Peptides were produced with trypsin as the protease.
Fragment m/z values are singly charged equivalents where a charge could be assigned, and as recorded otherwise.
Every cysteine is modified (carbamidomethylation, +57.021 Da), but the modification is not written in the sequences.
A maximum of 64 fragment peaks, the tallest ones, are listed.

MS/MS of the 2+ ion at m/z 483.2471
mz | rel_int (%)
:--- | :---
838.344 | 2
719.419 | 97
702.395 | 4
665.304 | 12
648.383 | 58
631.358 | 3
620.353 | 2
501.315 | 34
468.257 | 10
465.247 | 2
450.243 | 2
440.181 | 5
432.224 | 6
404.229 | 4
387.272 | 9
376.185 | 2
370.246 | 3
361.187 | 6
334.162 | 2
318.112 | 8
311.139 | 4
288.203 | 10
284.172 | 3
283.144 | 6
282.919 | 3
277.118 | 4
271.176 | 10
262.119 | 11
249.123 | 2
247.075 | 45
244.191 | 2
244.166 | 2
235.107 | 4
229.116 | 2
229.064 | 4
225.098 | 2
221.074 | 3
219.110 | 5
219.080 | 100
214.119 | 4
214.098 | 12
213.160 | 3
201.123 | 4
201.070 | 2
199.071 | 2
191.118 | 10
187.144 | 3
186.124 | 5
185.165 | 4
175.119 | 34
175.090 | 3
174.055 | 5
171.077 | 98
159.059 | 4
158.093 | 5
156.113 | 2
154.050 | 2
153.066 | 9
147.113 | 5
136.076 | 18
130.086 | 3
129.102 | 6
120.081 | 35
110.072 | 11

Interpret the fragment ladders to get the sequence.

Precursor m/z 483.2471 at 2+ works out to 964.480 Da neutral mass.

The y series is read from the C-terminus and starts from water plus a proton (19.018):
y1 175.119: +156.101 = R
y2 288.203: +113.084 = L/I
y3 387.272: +99.069 = V
y4 501.315: +114.043 = N
y5 648.383: +147.068 = F
y6 719.419: +71.036 = A
End of the y ladder to MH+: 246.07 = a gap, perhaps D + M

We read the b series from the N-terminus, starting from a proton (1.007):
b2 247.075: +246.068 = a gap, perhaps D + M
b3 318.112: +71.037 = A

What the steps support is (246.068 Da)AFNVLR; they leave the rest open. L is written for L/I.

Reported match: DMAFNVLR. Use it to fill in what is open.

DM accounts for the 246.068 gap (calc. 246.067).
Total: 964.480 Da calculated, 964.480 Da from the precursor.

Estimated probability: 0.99
Annotated peaks:
175.12 y1
288.20 y2
387.27 y3
501.32 y4
648.38 y5
719.42 y6
247.08 b2
318.11 b3
158.09 y1-NH3
271.18 y2-NH3
370.25 y3-NH3
631.36 y5-NH3
702.40 y6-NH3
229.06 b2-H2O
219.08 a2
185.17 internal-VL-CO
186.12 internal-NV-CO
213.16 internal-VL
214.12 internal-NV
262.12 internal-FN
361.19 internal-FNV
432.22 internal-AFNV
120.08 imm F